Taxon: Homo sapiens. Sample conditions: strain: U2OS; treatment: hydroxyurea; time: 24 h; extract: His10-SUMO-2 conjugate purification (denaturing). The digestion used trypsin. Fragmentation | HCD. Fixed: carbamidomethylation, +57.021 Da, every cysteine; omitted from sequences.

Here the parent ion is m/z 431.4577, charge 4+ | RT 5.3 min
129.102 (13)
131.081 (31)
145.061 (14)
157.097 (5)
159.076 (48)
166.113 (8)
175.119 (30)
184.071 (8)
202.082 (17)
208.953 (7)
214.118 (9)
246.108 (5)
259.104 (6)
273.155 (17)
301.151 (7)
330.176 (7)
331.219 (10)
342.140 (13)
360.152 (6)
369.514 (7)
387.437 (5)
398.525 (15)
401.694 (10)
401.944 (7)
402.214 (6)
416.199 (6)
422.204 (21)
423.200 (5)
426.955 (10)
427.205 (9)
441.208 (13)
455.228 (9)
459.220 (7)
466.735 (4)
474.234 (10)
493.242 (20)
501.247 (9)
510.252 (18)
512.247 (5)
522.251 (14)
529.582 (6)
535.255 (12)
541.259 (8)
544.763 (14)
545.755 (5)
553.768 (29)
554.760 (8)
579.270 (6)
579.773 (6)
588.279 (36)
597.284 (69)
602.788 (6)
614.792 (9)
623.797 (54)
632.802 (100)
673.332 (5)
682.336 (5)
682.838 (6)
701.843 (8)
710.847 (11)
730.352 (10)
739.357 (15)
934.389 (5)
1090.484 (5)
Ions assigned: 175.119 (y1), 331.219 (y2), 166.113 (y2 2+), 402.214 (y6 2+), 466.735 (y7 2+), 510.252 (y8 2+), 553.768 (y9 2+), 369.514 (y9 3+), 597.284 (y10 2+), 398.525 (y10 3+), 632.802 (y11 2+), 422.204 (y11 3+), 682.336 (y12 2+), 455.228 (y12 3+), 710.847 (y13 2+), 474.234 (y13 3+), 739.357 (y14 2+), 493.242 (y14 3+), 522.251 (y15 3+), 541.259 (y16 3+), 159.076 (b2), 246.108 (b3), 360.152 (b5), 459.220 (b6), 501.247 (y8-H2O 2+), 544.763 (y9-H2O 2+), 588.279 (y10-H2O 2+), 623.797 (y11-H2O 2+), 673.332 (y12-H2O 2+), 701.843 (y13-H2O 2+), 730.352 (y14-H2O 2+), 342.140 (b5-H2O), 441.208 (b6-H2O), 512.247 (b7-H2O), 131.081 (a2), 426.955 (parent-H2O 4+), 427.205 (parent-NH3 4+), 129.102 (int GV-CO), 145.061 (int GS), 157.097 (int GV), 184.071 (int SN-H2O), 202.082 (int SN), 214.118 (int GGV), 259.104 (int GSGG), 301.151 (int SGGV), 682.838 (y12 2+ M+1)
Matches:
- TGSGGVASSSESNRDRR 99%
Mods: none; Chemical formula: C64H111N27O29; Mass error: -1.4 ppm; Share of listed intensity explained: 85%; Measured neutral mass: 1721.802 Da